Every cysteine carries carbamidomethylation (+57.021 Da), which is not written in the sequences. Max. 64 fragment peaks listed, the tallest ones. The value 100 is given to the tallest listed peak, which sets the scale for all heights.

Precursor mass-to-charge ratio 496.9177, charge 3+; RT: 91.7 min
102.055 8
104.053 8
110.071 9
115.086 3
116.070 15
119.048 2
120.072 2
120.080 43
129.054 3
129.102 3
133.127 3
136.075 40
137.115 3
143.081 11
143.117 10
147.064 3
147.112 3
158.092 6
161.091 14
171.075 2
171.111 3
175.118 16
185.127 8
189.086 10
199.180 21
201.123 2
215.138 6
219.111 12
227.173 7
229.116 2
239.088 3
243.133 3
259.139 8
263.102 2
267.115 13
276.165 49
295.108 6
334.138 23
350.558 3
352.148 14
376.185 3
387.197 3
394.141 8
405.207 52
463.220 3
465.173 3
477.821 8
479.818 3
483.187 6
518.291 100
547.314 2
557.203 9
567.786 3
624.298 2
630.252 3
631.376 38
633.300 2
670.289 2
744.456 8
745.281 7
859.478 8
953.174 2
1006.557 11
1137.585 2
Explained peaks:
m/z 102.055: immonium E
m/z 104.053: immonium M
m/z 120.080: immonium F
m/z 136.075: immonium Y
m/z 158.092: y(1)-NH3
m/z 161.091: a(2)
m/z 171.075: b(2)-H2O
m/z 175.118: y(1)
m/z 189.086: b(2)
m/z 199.180: int(LL-CO)
m/z 201.123: int(DL-CO)
m/z 215.138: int(LE-CO)
m/z 227.173: int(LL)
m/z 229.116: int(DL)
m/z 243.133: int(LE)
m/z 259.139: y(2)-NH3
m/z 263.102: int(FD)
m/z 267.115: int(YM-CO)
m/z 276.165: y(2)
m/z 295.108: int(YM)
m/z 334.138: b(3)-H2O
m/z 352.148: b(3)
m/z 376.185: int(FDL)
m/z 387.197: y(3)-H2O
m/z 394.141: int(MFD)
m/z 405.207: y(3)
m/z 465.173: b(4)-H2O
m/z 483.187: b(4)
m/z 518.291: y(4)
m/z 557.203: int(YMFD)
m/z 630.252: b(5)
m/z 631.376: y(5)
m/z 744.456: y(6)
m/z 745.281: b(6)
m/z 859.478: y(7)
m/z 1006.557: y(8)
m/z 1137.585: y(9)
Call: STYMFDLLLETR [99%]
Elemental formula: C67H105N15O21S
Theoretical neutral mass: 1487.7330 Da
Intensity explained: 82%
Bond coverage: 10 of 11
Taxon: Homo sapiens
Measured neutral mass: 1487.731 Da
Order taken from the database: S1-T2

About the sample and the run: The biological source of the sample is Homo sapiens. Sample conditions: extract: whole proteome; method: triplex SILAC (light/medium/heavy), basic reversed-phase fractionation, Q Exactive; silac mix: light lenalidomide 1 uM, medium lenalidomide 10 uM, heavy DMSO; fraction: 20. The protease used was trypsin. Peptides were fragmented with HCD.